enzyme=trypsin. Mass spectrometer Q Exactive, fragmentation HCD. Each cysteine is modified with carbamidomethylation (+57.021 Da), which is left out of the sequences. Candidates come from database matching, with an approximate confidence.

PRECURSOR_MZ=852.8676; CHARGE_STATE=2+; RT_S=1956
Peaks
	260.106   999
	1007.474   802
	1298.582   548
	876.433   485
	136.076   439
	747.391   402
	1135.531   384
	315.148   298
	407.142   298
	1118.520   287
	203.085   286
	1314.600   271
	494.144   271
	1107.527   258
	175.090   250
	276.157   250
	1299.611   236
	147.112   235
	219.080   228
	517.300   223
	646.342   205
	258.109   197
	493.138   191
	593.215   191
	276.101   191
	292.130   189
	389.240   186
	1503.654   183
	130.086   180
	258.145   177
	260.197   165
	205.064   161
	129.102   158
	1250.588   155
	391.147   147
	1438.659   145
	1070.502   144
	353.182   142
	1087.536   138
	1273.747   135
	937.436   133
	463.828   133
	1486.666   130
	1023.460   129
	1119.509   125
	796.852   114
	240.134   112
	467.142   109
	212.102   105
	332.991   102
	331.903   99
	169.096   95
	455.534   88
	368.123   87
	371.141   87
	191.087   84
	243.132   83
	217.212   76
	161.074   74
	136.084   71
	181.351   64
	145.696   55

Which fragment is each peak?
{"147.112": "y1", "276.157": "y2", "389.240": "y3", "517.300": "y4", "646.342": "y5", "747.391": "y6", "876.433": "y7", "1007.474": "y8", "1135.531": "y9", "1298.582": "y10", "1486.666": "y12", "219.080": "b2", "276.101": "b3", "407.142": "b4", "129.102": "y1-H2O", "130.086": "y1-NH3", "258.145": "y2-H2O", "1118.520": "y9-NH3", "212.102": "b3-CH4SO", "191.087": "a2", "243.132": "int LE", "258.109": "int EQ", "260.106": "int QM", "292.130": "int YQ", "136.076": "immonium Y"}

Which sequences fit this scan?
  M(ox)AGMYQMETEQLEK (prob. 90%)
  MAGM(ox)YQMETEQLEK (prob. 10%)

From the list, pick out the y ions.
y1, y2, y3, y4, y5, y6, y7, y8, y9, y10 and y12.

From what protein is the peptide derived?
Trigger factor (tig, B0MBM3, Anaerostipes caccae), residues 385 to 398.

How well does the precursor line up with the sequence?
The theoretical value, m/z 852.8675, yields a relative error of +0.1 ppm.